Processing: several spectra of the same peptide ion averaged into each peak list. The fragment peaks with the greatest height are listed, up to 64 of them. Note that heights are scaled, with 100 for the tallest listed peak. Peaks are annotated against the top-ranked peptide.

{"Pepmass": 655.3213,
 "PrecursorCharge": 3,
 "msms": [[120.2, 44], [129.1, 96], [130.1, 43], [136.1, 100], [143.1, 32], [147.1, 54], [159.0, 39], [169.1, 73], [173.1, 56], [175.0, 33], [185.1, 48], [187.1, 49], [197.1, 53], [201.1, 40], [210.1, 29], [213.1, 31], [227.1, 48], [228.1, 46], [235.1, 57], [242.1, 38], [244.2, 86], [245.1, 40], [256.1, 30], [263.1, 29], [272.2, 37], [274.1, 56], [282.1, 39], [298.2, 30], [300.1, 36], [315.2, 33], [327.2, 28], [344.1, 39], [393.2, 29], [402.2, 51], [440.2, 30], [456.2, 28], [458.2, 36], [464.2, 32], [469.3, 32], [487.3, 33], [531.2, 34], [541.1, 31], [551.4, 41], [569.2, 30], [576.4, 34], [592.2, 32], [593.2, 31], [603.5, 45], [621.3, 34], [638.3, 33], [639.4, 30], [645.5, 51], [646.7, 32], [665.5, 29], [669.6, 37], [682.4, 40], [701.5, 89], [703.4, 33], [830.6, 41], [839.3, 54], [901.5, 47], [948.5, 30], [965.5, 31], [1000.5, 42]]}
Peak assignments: y1 (147.1) | y2 (244.2) | y3 (315.2) | y4 (402.2) | y5 (531.2) | y7 (701.5) | y8 (830.6) | y9 (901.5) | y10 (1000.5) | b2 (173.1) | b3 (274.1) | b5 (458.2) | b6 (621.3) | y1-H2O (129.1) | b3-H2O (256.1) | Imm-Y (136.1)
Ranked matches: {"DGTLAYVEDVAEGLESAPK": 0.99}
Molecular formula: C85H134N20O33; Theoretical neutral mass: 1962.9422 Da; Matched intensity: 33%

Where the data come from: The biological source of the sample is Zea mays. Ion dissociation was performed by HCD. MS2 resolution: low (0.5 m/z tolerance).